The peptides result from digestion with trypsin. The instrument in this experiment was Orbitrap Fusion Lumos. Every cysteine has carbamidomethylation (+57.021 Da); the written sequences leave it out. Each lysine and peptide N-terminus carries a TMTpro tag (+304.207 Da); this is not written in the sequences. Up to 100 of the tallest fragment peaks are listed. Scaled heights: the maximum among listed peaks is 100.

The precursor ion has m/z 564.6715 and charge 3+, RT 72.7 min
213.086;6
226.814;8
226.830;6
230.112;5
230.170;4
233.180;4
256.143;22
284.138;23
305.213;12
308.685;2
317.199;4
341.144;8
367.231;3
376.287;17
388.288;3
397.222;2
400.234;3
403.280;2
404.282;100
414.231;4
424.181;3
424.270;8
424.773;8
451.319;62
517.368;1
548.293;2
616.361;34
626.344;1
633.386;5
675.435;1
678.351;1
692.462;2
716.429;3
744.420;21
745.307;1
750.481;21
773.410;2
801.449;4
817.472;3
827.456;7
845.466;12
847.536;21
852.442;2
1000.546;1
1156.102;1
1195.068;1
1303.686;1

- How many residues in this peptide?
  Residue count: 9.

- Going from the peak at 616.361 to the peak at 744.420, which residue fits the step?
  Gap: 128.059 | Match: glutamine (Q) | Residue mass: 128.059

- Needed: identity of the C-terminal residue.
  Lysine, K.

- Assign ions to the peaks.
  {"451.32": "y1", "750.48": "y3", "847.54": "y4", "424.27": "y4++", "404.28": "b1", "616.36": "b3", "744.42": "b4", "845.47": "b5", "367.23": "y3-NH3++", "827.46": "b5-H2O", "376.29": "a1", "716.43": "a4", "817.47": "a5", "213.09": "internal PD", "230.11": "internal QT", "256.14": "internal PW-CO", "284.14": "internal PW", "341.14": "internal PDQ", "397.22": "internal PWL", "305.21": "tag ion", "424.77": "y4++ M+1"}

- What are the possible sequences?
  VPDQTPWLK
Match confidence: 0.99
Could also be: -

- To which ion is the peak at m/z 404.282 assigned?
  mz=404.282; ion=b1; description=the first residue (V), charge 1+

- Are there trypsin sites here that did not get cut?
  No site was missed.

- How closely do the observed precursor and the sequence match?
  Error +1.4 ppm vs. calculated m/z 564.6707.

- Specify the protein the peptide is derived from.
  Putative formiminoglutamase (Bd1603, Q6MMM4), residues 34 to 42.